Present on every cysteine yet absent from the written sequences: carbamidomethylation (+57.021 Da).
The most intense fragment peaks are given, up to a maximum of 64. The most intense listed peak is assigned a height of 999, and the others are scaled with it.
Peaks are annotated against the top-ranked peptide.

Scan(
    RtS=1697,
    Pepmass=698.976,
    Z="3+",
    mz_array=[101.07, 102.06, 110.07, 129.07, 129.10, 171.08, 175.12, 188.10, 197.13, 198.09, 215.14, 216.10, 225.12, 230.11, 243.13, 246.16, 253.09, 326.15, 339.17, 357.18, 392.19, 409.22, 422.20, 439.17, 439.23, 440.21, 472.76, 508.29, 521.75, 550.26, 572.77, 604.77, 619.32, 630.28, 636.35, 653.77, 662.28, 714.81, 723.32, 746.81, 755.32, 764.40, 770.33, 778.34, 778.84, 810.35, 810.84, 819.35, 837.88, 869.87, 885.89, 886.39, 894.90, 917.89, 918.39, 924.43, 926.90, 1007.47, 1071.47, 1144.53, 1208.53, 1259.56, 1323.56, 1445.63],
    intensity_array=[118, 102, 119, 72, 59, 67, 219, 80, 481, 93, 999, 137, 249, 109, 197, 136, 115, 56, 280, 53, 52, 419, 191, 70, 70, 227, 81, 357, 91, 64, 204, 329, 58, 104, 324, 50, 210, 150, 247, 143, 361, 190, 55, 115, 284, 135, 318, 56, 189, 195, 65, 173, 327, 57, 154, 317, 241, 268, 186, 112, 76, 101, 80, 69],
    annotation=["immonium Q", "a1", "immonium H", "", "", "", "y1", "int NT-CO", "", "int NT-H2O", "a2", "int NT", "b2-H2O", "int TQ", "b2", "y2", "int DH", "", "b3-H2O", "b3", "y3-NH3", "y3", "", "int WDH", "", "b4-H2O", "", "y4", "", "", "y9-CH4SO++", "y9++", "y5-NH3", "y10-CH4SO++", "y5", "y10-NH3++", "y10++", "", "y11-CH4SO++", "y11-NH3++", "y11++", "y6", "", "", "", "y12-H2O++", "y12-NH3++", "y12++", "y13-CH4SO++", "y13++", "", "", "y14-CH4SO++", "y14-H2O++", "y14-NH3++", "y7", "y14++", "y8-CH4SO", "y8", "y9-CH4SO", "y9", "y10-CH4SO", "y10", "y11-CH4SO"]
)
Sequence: ELNTQWDHM[+15.9949]CQQVYAR - 99%
PTMs: oxidation on M9
Calculated mass: 2093.9047 Da
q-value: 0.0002
Protein: Dystrophin (DMD, P11532)
Protein positions: 1133-1148
Order not shown by the fragments: E1-L2

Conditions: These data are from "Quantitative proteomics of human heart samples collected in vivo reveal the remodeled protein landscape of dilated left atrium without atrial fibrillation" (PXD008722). The origin of the sample is Homo sapiens. For digestion, trypsin was used. Precursors were fragmented using HCD; instrument: Q Exactive.